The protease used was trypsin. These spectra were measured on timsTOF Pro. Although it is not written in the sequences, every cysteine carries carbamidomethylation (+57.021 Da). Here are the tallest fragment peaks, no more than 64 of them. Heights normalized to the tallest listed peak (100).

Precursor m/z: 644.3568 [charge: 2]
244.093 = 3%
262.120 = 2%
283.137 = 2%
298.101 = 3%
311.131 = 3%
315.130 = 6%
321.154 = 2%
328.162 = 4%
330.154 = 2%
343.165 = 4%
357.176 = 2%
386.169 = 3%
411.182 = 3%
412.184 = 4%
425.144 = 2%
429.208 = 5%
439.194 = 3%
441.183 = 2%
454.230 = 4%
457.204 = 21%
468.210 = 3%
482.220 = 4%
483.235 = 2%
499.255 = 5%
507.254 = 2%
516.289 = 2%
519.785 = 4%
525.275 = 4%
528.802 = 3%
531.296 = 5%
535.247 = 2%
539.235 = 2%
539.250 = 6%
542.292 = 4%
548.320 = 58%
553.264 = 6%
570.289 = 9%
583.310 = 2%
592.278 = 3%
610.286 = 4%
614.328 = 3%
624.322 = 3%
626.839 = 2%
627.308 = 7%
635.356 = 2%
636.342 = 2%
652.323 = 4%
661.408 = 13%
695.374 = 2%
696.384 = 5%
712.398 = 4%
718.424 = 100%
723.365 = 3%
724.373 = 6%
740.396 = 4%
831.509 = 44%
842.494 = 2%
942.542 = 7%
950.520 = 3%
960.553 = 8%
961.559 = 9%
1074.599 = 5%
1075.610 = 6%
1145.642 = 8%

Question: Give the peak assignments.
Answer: 244.093 NE internal; 315.130 ANE internal; 321.154 y2-NH3; 328.162 b4; 357.176 NEL internal; 386.169 AANE internal; 429.208 a5; 439.194 b5-H2O; 457.204 b5; 528.802 y9-H2O(2+); 531.296 y4-NH3; 542.292 a6; 548.320 y4; 553.264 b6-NH3; 570.289 b6; 610.286 b7-NH3; 627.308 b7; 635.356 precursor-H2O(2+); 661.408 y5; 712.398 a8; 718.424 y6; 723.365 b8-NH3; 740.396 b8; 831.509 y7; 942.542 y8-H2O; 960.553 y8; 961.559 y8 iso1; 1074.599 y9; 1075.610 y9 iso1; 1145.642 y10

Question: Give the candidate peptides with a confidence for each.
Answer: {"AAANELGLPLYR": 0.99}

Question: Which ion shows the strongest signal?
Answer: The peak at m/z 718.424 is assigned to y6, which represents the last 6 residues (GLPLYR), charge 1+.

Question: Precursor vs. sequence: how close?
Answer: The calculated m/z is 644.3564, so the error is +0.6 ppm.